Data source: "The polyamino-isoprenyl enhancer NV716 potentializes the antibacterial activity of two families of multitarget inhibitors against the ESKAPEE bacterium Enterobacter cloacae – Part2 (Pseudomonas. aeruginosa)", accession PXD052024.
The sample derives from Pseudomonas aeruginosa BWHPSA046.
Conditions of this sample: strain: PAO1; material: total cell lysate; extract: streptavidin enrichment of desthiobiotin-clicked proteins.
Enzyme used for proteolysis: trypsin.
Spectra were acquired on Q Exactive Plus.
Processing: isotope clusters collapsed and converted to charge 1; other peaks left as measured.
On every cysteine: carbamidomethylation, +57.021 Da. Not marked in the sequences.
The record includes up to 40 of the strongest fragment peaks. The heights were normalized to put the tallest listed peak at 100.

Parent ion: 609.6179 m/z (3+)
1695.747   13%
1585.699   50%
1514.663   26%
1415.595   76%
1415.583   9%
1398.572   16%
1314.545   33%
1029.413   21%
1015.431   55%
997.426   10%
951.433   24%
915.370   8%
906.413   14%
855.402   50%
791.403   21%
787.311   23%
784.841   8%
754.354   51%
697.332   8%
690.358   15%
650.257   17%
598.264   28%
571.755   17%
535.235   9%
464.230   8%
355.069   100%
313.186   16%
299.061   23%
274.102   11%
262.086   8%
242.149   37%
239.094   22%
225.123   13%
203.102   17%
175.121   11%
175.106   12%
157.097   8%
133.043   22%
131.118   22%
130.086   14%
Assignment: LQAVTGDLNQHDCAER - 99%
Modifications: only the fixed ones
Molecular formula: C73H119N25O28S
Mass error: -3.2 ppm
Matched intensity: 45%
Bonds covered: 11 of 15
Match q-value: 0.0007
Order not shown by the fragments: L1-Q2, G6-D7, C13-E15
Ion assignments:
y1: 175.121
y4: 535.235
y5: 650.257
y6: 787.311
y7: 915.370
y8: 1029.413
y9^2: 571.755
y11: 1314.545
y12: 1415.595
y13: 1514.663
y14: 1585.699
b2: 242.149
b3: 313.186
y12-NH3: 1398.572
y14-NH3^2: 784.841
y15-H2O: 1695.747
b2-NH3: 225.123
TGD internal: 274.102
immonium C(cam): 133.043